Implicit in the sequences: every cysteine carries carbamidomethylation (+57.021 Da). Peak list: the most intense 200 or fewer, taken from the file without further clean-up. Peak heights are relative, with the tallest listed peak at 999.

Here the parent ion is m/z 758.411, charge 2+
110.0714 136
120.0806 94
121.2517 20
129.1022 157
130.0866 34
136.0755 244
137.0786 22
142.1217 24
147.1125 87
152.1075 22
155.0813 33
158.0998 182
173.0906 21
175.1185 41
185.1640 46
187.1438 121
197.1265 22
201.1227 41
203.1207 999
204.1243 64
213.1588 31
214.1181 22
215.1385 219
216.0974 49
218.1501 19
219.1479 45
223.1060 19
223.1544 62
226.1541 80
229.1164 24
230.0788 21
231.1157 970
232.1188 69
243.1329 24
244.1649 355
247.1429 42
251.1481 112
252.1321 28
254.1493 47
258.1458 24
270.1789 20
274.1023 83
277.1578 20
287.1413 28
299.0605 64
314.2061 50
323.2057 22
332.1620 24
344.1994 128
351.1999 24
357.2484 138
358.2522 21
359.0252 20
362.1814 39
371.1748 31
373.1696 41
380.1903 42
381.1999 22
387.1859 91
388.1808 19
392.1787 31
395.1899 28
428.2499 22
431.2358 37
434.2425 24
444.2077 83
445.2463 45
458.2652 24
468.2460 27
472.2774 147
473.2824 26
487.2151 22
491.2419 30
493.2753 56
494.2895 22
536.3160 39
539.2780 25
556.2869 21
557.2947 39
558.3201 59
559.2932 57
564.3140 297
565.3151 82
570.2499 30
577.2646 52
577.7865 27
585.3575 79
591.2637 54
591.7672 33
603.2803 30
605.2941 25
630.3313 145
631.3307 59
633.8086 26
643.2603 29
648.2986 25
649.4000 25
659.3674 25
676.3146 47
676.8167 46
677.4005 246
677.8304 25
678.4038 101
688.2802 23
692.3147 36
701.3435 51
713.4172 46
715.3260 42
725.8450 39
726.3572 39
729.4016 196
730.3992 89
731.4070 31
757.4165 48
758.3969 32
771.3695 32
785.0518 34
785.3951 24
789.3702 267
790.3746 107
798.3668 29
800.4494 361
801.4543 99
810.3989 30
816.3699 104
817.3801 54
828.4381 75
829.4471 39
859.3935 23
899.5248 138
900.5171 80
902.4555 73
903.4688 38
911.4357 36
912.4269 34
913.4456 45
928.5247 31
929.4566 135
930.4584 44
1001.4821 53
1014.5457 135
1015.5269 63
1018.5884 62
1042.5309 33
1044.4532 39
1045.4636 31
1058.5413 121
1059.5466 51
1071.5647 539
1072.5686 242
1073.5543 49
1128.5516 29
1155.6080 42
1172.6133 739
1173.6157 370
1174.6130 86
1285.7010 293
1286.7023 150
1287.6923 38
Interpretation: MVITGDVSQIDLPK [high, 99%]
Mods: none
Calculated monoisotopic mass: 1514.8014 Da
Share of listed intensity explained: 55%
Backbone bonds with an ion: 12 of 13
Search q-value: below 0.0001
Source protein: PhoH-like protein (BATR1942_10980, A0ABN3ZC73)
Protein positions: 260-273
Protein's organism: Bacillus atrophaeus
Observed mass: 1514.807 Da
Annotation: 147.1125 (y1+) | 244.1649 (y2+) | 357.2484 (y3+) | 472.2774 (y4+) | 585.3575 (y5+) | 713.4172 (y6+) | 800.4494 (y7+) | 899.5248 (y8+) | 1014.5457 (y9+) | 1071.5647 (y10+) | 1172.6133 (y11+) | 1285.7010 (y12+) | 231.1157 (b2+) | 344.1994 (b3+) | 445.2463 (b4+) | 129.1022 (y1-H2O+) | 130.0866 (y1-NH3+) | 226.1541 (y2-H2O+) | 913.4456 (b9-H2O+) | 203.1207 (a2+) | 185.1640 (VI-CO internal) | 187.1438 (IT-CO internal) | 197.1265 (IT-H2O internal) | 213.1588 (VI internal) | 215.1385 (IT internal) | 216.0974 (SQ internal) | 274.1023 (TGD internal) | 314.2061 (VIT internal) | 373.1696 (TGDV internal) | 387.1859 (ITGD internal) | 428.2499 (VSQI internal) | 444.2077 (SQID internal) | 204.1243 (a2+ 13C) | 232.1188 (b2+ 13C) | 358.2522 (y3+ 13C) | 473.2824 (y4+ 13C) | 801.4543 (y7+ 13C) | 1072.5686 (y10+ 13C) | 1173.6157 (y11+ 13C) | 1174.6130 (y11+ 13C2) | 1286.7023 (y12+ 13C)
Likely interfering peptide: IDYLTADEEDNYVVAQANAR (3+), giving 175.1185 (y1+) | 229.1164 (b2+) | 392.1787 (b3+) | 431.2358 (y4+) | 559.2932 (y5+) | 630.3313 (y6+) | 729.4016 (y7+)

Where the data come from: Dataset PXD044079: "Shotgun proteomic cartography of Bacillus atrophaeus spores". Organism(s): Bacillus atrophaeus ATCC 9372. Sample conditions: strain: ATCC 9372; material: spores; extract: SDS-PAGE single band, trypsin digest. Cleaved with trypsin. The instrument used was Q Exactive HF.